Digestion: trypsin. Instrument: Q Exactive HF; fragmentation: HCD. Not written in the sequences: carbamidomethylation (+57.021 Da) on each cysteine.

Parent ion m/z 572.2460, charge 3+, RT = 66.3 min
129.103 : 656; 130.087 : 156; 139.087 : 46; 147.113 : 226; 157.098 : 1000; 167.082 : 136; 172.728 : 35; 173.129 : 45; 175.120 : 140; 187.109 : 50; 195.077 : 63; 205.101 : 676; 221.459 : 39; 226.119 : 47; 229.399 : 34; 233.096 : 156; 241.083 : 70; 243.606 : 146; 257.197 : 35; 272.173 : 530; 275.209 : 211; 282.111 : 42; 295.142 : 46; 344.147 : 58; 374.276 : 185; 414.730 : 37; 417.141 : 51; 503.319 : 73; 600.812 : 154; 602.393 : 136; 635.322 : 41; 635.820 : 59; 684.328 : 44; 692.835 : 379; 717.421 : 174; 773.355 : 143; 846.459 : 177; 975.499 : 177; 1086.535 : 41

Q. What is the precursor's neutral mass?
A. 1713.716 Da, from (m/z − 1.00728) × 3.

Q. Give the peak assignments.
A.
mz,ion
205.101,a2
129.103,y1-H2O
692.835,y12-H3PO4^2
147.113,y1
275.209,y2
374.276,y3
846.459,y7
975.499,y8
717.421,y6
130.087,y1-NH3
233.096,b2
600.812,y10^2
602.393,y5
503.319,y4
635.820,y11-H3PO4^2 13C
344.147,int. EDV
417.141,b4-H3PO4
226.119,int. PQ
635.322,y11-H3PO4^2
1086.535,y9-NH3
414.730,y7-H2O^2
257.197,y2-H2O

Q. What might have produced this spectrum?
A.
1) TMDS[Phospho]PQEEDVEVKK (confidence 0.99)

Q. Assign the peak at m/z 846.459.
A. m/z 846.459 is labelled y7, which refers to the last 7 residues (EDVEVKK), charge 1+.